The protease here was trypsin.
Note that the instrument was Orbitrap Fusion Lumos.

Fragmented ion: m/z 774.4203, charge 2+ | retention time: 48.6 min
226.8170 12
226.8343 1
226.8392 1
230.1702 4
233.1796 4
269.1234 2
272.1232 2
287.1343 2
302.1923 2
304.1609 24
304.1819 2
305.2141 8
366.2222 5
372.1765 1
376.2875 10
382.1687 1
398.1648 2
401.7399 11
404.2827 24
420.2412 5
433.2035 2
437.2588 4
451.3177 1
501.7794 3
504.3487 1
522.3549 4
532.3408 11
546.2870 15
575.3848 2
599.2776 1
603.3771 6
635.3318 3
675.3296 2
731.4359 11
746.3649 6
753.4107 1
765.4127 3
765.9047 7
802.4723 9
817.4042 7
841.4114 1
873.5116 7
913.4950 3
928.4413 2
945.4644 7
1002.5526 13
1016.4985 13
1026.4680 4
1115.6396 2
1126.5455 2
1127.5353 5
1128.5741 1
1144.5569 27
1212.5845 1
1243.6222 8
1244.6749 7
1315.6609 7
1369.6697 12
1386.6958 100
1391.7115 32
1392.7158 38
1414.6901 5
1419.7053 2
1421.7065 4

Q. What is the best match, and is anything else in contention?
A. {"(+304.21)-VQAQAAELEER": 0.99}

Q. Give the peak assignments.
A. y2 at 304.1609, y3 at 433.2035, y4 at 546.2870, y5 at 675.3296, y6 at 746.3649, y7 at 817.4042, y8 at 945.4644, y9 at 1016.4985, y10 at 1144.5569, b1 at 404.2827, b2 at 532.3408, b3 at 603.3771, b4 at 731.4359, b5 at 802.4723, b6 at 873.5116, b7 at 1002.5526, b8 at 1115.6396, b9 at 1244.6749, y2-NH3 at 287.1343, y8-NH3 at 928.4413, y10-H2O at 1126.5455, y10-NH3 at 1127.5353, a1 at 376.2875, a2 at 504.3487, a3 at 575.3848, precursor-H2O++ at 765.4127, precursor-NH3++ at 765.9047, AAE internal at 272.1232, ELE internal at 372.1765, intact tag at 305.2141

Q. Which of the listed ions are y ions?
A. y2, y3, y4, y5, y6, y7, y8, y9 and y10.

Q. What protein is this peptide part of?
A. Small ribosomal subunit protein uS5 (rpsE, Q6MJ29), residues 4 to 14.

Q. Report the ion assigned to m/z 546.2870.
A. The ion y4 accounts for m/z 546.2870: the last 4 residues (LEER), charge 1+.